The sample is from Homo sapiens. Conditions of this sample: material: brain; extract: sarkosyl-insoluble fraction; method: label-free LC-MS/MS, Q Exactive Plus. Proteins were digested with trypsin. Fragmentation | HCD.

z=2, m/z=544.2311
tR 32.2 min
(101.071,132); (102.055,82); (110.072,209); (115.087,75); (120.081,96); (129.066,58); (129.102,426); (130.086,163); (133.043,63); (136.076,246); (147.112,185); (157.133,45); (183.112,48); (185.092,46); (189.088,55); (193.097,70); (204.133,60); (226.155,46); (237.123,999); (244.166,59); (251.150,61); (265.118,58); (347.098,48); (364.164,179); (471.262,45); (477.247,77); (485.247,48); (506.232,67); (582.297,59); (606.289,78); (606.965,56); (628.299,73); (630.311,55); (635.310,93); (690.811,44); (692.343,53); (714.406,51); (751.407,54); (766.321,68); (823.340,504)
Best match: TYGC[Carbamidomethyl]ELC[Carbamidomethyl]GK
Estimated confidence: 99%
Not ruled out: none in contention
Formula: C44H70N12O16S2
Backbone bonds with an ion: 7 of 8
Protein: Zinc finger and BTB domain-containing protein 16 (ZBTB16, Q05516)
Taxon: Homo sapiens
Order not shown by the fragments: T1-Y2
What each peak is:
Imm-E: 102.055
y1-H2O: 129.102
y1-NH3: 130.086
Imm-C(cam): 133.043
Imm-Y: 136.076
y1: 147.112
y2: 204.133
a2: 237.123
b2: 265.118
int GC[Carbamidomethyl]E: 347.098
y3: 364.164
y4: 477.247
y5: 606.289
y6: 766.321
y7: 823.340